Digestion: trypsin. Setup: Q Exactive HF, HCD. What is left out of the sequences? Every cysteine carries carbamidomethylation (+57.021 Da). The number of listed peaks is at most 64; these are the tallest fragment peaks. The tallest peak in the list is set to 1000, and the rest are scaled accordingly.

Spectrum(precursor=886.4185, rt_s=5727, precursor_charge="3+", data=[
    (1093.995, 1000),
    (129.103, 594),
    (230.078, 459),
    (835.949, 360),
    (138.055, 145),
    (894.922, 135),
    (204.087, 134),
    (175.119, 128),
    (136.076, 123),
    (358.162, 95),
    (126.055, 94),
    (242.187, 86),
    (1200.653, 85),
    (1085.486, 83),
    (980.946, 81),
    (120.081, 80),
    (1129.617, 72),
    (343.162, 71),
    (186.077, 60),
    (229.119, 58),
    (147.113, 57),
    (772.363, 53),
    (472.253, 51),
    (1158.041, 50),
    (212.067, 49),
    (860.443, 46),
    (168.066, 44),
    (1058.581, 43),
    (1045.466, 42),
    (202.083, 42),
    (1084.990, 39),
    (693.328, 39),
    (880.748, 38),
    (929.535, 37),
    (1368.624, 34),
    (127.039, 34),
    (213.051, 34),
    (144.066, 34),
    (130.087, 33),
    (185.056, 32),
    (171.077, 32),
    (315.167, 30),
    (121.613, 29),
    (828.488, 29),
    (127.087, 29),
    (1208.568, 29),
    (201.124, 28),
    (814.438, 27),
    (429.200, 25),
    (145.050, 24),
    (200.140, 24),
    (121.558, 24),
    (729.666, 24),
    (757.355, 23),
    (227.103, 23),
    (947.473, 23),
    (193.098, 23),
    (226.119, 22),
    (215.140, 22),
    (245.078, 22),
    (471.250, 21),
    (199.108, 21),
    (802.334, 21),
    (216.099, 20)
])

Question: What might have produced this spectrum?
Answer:
* DNLKPEGDFQQPESEEWRPAER 0.99

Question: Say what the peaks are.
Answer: 120.081 [imm. F], 175.119 [y1+], 199.108 [internal PE-CO], 202.083 [a2+], 212.067 [b2-H2O+], 213.051 [b2-NH3+], 226.119 [internal QP], 227.103 [internal PE], 230.078 [b2+], 242.187 [internal LK], 315.167 [a3+], 343.162 [b3+], 472.253 [y4+], 693.328 [y11++], 757.355 [y12++], 772.363 [y19+++], 814.438 [y6+], 880.748 [parent-NH3+++], 894.922 [y14++], 980.946 [y16++], 1045.466 [y17++], 1084.990 [b18-NH3++], 1085.486 [y18-NH3++], 1093.995 [y18++], 1158.041 [y19++], 1368.624 [y11-NH3+]